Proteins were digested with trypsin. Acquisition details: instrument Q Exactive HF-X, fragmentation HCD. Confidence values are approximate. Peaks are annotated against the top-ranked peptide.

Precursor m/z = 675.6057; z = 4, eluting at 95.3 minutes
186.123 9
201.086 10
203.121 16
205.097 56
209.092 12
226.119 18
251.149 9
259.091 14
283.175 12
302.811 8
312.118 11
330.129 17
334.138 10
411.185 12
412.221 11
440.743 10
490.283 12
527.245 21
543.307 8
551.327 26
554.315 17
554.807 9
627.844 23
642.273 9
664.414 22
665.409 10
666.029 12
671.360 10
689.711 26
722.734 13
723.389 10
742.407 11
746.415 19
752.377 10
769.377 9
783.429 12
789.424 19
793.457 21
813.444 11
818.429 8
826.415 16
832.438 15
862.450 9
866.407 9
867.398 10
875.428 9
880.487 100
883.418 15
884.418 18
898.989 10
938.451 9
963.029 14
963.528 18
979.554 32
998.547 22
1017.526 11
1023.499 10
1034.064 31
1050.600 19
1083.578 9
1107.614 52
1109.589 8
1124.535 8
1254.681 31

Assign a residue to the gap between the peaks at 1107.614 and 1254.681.
The residue matching the gap of 147.067 is phenylalanine (F), residue mass 147.068.

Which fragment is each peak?
880.487 = y7, 205.097 = b2, 1107.614 = y10, 979.554 = y8, 1034.064 = y20++, 1254.681 = y11, 551.327 = y4, 689.711 = y20+++, 627.844 = y11++, 664.414 = y5, 998.547 = y19++, 793.457 = y6, 746.415 = y22+++, 1050.600 = y9, 789.424 = y23+++, 963.528 = y18++ isotope, 330.129 = int EEA, 554.315 = y10++, 832.438 = y24+++, 963.029 = y18++, 259.091 = int EE, 722.734 = y21+++, 490.283 = y8++, 666.029 = y19+++, 312.118 = int EEA-H2O, 201.086 = int EA, 898.989 = y16++, 671.360 = prec-NH3++++, 440.743 = y7++, 334.138 = b3

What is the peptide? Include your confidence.
GFEEAVAAGAKEVSVFGAVSELFTRK
Reliability: very high, 99%